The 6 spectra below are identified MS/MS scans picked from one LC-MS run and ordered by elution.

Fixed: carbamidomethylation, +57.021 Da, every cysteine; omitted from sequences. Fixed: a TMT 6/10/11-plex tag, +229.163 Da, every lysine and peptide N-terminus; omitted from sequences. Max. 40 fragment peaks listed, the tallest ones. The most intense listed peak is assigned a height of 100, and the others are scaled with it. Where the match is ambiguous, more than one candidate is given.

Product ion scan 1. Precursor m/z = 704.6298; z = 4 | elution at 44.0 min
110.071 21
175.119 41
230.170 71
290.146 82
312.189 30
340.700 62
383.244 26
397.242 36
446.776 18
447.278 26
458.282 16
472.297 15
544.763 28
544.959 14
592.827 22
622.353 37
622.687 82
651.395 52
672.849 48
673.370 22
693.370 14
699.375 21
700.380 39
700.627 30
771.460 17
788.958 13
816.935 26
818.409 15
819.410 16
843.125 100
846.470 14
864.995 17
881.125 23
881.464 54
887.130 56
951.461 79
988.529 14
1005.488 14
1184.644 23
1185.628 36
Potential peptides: {"VETNYDHWKPVPEKDDR": "99%"}
Mass error: -0.3 ppm
Explained intensity: 52%
Order taken from the database: V1-E2, T3-N4, Y5-D6, P10-V11, P12-D15
Fragment ions:
110.071 21 immonium H
175.119 41 y1
230.170 71 whole tag
290.146 82 y2
312.189 30 unassigned
340.700 62 unassigned
383.244 26 unassigned
397.242 36 unassigned
446.776 18 unassigned
447.278 26 unassigned
458.282 16 b2
472.297 15 unassigned
544.763 28 b7++
544.959 14 unassigned
592.827 22 y8++
622.353 37 y11+++
622.687 82 y11+++ isotope
651.395 52 unassigned
672.849 48 unassigned
673.370 22 b4
693.370 14 unassigned
699.375 21 unassigned
700.380 39 precursor-NH3++++
700.627 30 precursor-NH3++++ isotope
771.460 17 y9++
788.958 13 unassigned
816.935 26 unassigned
818.409 15 unassigned
819.410 16 b5-NH3
843.125 100 unassigned
846.470 14 unassigned
864.995 17 unassigned
881.125 23 b16+++
881.464 54 b16+++ isotope
887.130 56 unassigned
951.461 79 b6
988.529 14 y6
1005.488 14 unassigned
1184.644 23 y8
1185.628 36 unassigned

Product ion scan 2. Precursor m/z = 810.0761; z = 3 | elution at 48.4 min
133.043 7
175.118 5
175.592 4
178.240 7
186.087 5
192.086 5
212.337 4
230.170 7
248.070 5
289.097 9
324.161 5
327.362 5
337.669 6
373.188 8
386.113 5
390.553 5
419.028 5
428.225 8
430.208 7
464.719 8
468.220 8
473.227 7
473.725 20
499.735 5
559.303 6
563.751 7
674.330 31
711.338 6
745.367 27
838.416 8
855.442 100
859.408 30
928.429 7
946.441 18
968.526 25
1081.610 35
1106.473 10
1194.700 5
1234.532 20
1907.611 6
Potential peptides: {"NTNDANSCQIIIPQNQVNR": "99%"}
Mass error: -2.6 ppm
Explained intensity: 76%
Order taken from the database: N1-N3, P13-N18
Fragment ions:
133.043 7 immonium C(cam)
175.118 5 y1
175.592 4 unassigned
178.240 7 unassigned
186.087 5 AN internal
192.086 5 unassigned
212.337 4 unassigned
230.170 7 whole tag
248.070 5 SC internal
289.097 9 CQ internal
324.161 5 unassigned
327.362 5 unassigned
337.669 6 unassigned
373.188 8 unassigned
386.113 5 unassigned
390.553 5 unassigned
419.028 5 unassigned
428.225 8 y7++
430.208 7 unassigned
464.719 8 unassigned
468.220 8 PQNQ internal
473.227 7 unassigned
473.725 20 unassigned
499.735 5 unassigned
559.303 6 b3
563.751 7 unassigned
674.330 31 b4
711.338 6 unassigned
745.367 27 b5
838.416 8 y7-NH3
855.442 100 y7
859.408 30 b6
928.429 7 b7-H2O
946.441 18 b7
968.526 25 y8
1081.610 35 y9
1106.473 10 b8
1194.700 5 y10
1234.532 20 b9
1907.611 6 unassigned

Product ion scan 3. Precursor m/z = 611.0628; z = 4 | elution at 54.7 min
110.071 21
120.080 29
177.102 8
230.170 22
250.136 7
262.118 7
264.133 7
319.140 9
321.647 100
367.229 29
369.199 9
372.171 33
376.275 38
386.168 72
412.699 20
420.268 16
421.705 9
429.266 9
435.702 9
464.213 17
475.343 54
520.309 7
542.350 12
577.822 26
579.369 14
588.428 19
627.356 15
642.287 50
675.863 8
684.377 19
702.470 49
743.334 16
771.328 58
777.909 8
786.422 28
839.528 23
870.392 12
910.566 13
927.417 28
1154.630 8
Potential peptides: {"HCDEVGFNVDEAHNIVK": "99%"}
Mass error: +0.4 ppm
Explained intensity: 87%
Order taken from the database: none
Fragment ions:
110.071 21 immonium H
120.080 29 immonium F
177.102 8 unassigned
230.170 22 whole tag
250.136 7 unassigned
262.118 7 FN internal
264.133 7 b2++
319.140 9 GFN internal
321.647 100 b3++
367.229 29 b1
369.199 9 unassigned
372.171 33 unassigned
376.275 38 y1
386.168 72 b4++
412.699 20 unassigned
420.268 16 y5++
421.705 9 unassigned
429.266 9 unassigned
435.702 9 b5++
464.213 17 b6++
475.343 54 y2
520.309 7 y7++
542.350 12 unassigned
577.822 26 y8++
579.369 14 unassigned
588.428 19 y3
627.356 15 y9++
642.287 50 b3
675.863 8 y10-NH3++
684.377 19 y10++
702.470 49 y4
743.334 16 a4
771.328 58 b4
777.909 8 y12-NH3++
786.422 28 y12++
839.528 23 y5
870.392 12 b5
910.566 13 y6
927.417 28 b6
1154.630 8 y8

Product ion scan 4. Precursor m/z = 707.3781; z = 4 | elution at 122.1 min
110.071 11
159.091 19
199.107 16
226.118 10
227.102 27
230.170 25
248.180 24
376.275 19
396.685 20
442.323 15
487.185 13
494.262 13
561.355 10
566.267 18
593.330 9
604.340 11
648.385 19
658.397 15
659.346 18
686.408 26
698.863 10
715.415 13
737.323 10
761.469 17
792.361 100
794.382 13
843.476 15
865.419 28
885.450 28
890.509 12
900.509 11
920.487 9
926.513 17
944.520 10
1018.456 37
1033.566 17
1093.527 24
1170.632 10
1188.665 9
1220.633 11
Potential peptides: {"LVSEGQTLPEMEIHLQTDAEK": "99%"}
Mass error: -1.9 ppm
Explained intensity: 31%
Order taken from the database: L1-V2, S3-E4, P9-I13, Q16-E20
Fragment ions:
110.071 11 immonium H
159.091 19 unassigned
199.107 16 unassigned
226.118 10 unassigned
227.102 27 unassigned
230.170 25 whole tag
248.180 24 unassigned
376.275 19 y1
396.685 20 unassigned
442.323 15 b2
487.185 13 PEME internal
494.262 13 unassigned
561.355 10 unassigned
566.267 18 unassigned
593.330 9 unassigned
604.340 11 unassigned
648.385 19 unassigned
658.397 15 b4
659.346 18 unassigned
686.408 26 unassigned
698.863 10 unassigned
715.415 13 b5
737.323 10 PEMEIH internal
761.469 17 unassigned
792.361 100 unassigned
794.382 13 unassigned
843.476 15 b6
865.419 28 unassigned
885.450 28 y13++
890.509 12 unassigned
900.509 11 unassigned
920.487 9 y6
926.513 17 b7-H2O
944.520 10 b7
1018.456 37 unassigned
1033.566 17 y7
1093.527 24 unassigned
1170.632 10 y8
1188.665 9 unassigned
1220.633 11 unassigned

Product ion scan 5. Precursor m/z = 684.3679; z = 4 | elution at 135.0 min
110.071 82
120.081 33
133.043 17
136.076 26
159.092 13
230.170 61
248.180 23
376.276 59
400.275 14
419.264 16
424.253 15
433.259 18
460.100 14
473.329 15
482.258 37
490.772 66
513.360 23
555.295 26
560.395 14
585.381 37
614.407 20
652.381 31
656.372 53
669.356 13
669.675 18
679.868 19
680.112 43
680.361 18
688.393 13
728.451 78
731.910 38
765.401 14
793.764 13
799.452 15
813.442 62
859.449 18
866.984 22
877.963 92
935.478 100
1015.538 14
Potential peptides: {"IGITNHDEYSLVRELMEEK": "99%"}
Mass error: +0.4 ppm
Explained intensity: 72%
Order taken from the database: I1-G2, L11-L15, M16-E18
Fragment ions:
110.071 82 immonium H
120.081 33 unassigned
133.043 17 unassigned
136.076 26 immonium Y
159.092 13 unassigned
230.170 61 whole tag
248.180 23 unassigned
376.276 59 y1
400.275 14 b2
419.264 16 unassigned
424.253 15 b6-H2O++
433.259 18 b6++
460.100 14 unassigned
473.329 15 unassigned
482.258 37 b7-NH3++
490.772 66 b7++
513.360 23 b3
555.295 26 b8++
560.395 14 unassigned
585.381 37 unassigned
614.407 20 b4
652.381 31 unassigned
656.372 53 unassigned
669.356 13 unassigned
669.675 18 y14+++
679.868 19 precursor-H2O++++
680.112 43 precursor-NH3++++
680.361 18 precursor-NH3++++ isotope
688.393 13 y9++
728.451 78 b5
731.910 38 y10++
765.401 14 y4
793.764 13 unassigned
799.452 15 unassigned
813.442 62 y11++
859.449 18 unassigned
866.984 22 unassigned
877.963 92 y12++
935.478 100 y13++
1015.538 14 unassigned

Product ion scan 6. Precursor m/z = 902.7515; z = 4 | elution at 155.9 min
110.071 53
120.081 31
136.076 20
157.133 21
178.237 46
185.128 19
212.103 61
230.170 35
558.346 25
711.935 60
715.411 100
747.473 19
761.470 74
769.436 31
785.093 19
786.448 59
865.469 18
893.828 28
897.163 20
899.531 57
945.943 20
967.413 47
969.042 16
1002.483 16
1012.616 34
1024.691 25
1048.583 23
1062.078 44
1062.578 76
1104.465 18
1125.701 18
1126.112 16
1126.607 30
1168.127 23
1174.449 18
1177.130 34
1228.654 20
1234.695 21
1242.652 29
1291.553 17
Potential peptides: {"GALSPGGLASLLRVPTGCGEQTMILLAPTLAASR": "90%"}
Mass error: -0.7 ppm
Explained intensity: 60%
Order taken from the database: G1-S4, P5-G7, L8-R13, P15-C18, G19-E20, T22-M23, P28-R34
Fragment ions:
110.071 53 unassigned
120.081 31 unassigned
136.076 20 unassigned
157.133 21 AL-CO internal
178.237 46 unassigned
185.128 19 AL internal
212.103 61 PGG internal
230.170 35 whole tag
558.346 25 b4
711.935 60 b13++
715.411 100 y7
747.473 19 unassigned
761.470 74 b14++
769.436 31 b7
785.093 19 unassigned
786.448 59 y8
865.469 18 unassigned
893.828 28 unassigned
897.163 20 unassigned
899.531 57 y9
945.943 20 unassigned
967.413 47 unassigned
969.042 16 b18++
1002.483 16 unassigned
1012.616 34 y10
1024.691 25 unassigned
1048.583 23 unassigned
1062.078 44 b20++
1062.578 76 b20++ isotope
1104.465 18 unassigned
1125.701 18 y11
1126.112 16 b21++
1126.607 30 b21++ isotope
1168.127 23 b22-NH3++
1174.449 18 unassigned
1177.130 34 unassigned
1228.654 20 unassigned
1234.695 21 unassigned
1242.652 29 unassigned
1291.553 17 unassigned

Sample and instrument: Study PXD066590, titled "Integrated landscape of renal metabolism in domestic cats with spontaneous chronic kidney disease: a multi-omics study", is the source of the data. Species of origin: Felis catus. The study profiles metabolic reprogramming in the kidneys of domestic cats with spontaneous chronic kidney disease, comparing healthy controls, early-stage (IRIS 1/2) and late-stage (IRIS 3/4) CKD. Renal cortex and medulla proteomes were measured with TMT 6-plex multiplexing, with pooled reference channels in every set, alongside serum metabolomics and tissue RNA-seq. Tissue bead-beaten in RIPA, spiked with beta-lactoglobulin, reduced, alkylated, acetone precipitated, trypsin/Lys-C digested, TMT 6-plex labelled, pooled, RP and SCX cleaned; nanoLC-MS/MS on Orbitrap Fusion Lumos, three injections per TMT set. Sample details: material: kidney medulla. Digested with trypsin. Tandem mass spectra were obtained on Orbitrap Fusion Lumos.